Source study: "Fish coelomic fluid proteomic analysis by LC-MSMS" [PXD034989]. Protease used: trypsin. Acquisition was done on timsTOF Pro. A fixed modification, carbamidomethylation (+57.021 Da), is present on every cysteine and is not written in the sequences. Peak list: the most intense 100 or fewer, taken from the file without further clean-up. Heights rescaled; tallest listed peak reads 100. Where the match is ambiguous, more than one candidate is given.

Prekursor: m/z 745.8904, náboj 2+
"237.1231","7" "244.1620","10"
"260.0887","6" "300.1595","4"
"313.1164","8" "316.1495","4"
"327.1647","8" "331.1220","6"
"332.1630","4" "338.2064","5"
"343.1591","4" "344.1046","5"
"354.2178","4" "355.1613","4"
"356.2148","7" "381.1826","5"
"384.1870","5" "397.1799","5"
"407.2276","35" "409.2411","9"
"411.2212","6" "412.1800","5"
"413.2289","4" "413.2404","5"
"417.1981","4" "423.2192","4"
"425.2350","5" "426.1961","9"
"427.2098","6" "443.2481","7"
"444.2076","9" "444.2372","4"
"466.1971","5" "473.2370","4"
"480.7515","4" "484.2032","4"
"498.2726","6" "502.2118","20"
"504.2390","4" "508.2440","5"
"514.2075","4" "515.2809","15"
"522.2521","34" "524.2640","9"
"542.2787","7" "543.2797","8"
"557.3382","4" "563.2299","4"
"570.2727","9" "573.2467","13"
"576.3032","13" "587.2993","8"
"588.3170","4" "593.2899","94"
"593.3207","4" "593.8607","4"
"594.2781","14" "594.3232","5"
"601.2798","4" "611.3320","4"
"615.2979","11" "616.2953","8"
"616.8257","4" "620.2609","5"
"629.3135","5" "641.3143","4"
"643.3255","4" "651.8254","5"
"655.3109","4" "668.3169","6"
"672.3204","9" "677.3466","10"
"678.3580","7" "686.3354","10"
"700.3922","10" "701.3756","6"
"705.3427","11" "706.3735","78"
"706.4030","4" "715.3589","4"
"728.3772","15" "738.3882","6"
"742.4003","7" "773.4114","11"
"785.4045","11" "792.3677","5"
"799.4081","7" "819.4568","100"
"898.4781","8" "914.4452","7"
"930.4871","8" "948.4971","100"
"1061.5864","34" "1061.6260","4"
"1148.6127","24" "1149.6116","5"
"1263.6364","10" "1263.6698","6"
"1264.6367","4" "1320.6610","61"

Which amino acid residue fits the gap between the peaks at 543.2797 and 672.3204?
Gap 129.0407: glutamate (E), residue mass 129.0426.

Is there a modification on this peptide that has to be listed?
Modifications to report: none.

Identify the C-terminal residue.
K, lysine.

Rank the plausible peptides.
* AVGDSLELIADYPK | very high

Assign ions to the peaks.
- 244.16: y2
- 260.09: int GDS
- 316.15: int DSL
- 338.21: int LEL-18
- 343.16: b4
- 356.21: int LEL
- 407.23: y3
- 412.18: b5-18
- 413.24: int LIAD
- 443.25: int SLEL
- 504.24: y4-18
- 515.28: a6
- 522.25: y4
- 543.28: b6
- 593.29: y5
- 651.83: y12-18^2
- 672.32: b7
- 706.37: y6
- 785.40: b8
- 819.46: y7
- 898.48: b9
- 930.49: y8-18
- 948.50: y8
- 1061.59: y9
- 1148.61: y10
- 1149.61: y10 isotope
- 1263.64: y11
- 1264.64: y11 isotope
- 1320.66: y12

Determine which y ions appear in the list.
y2, y3, y4, y5, y6, y7, y8, y9, y10, y11 and y12.

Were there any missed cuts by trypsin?
Missed cleavages: none.

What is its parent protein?
Uncharacterized protein LOC113096654 (LOC113096654, A0A6P6P9F8, Carassius auratus), residues 34 to 47; the same sequence is also encoded elsewhere (other genes: 15).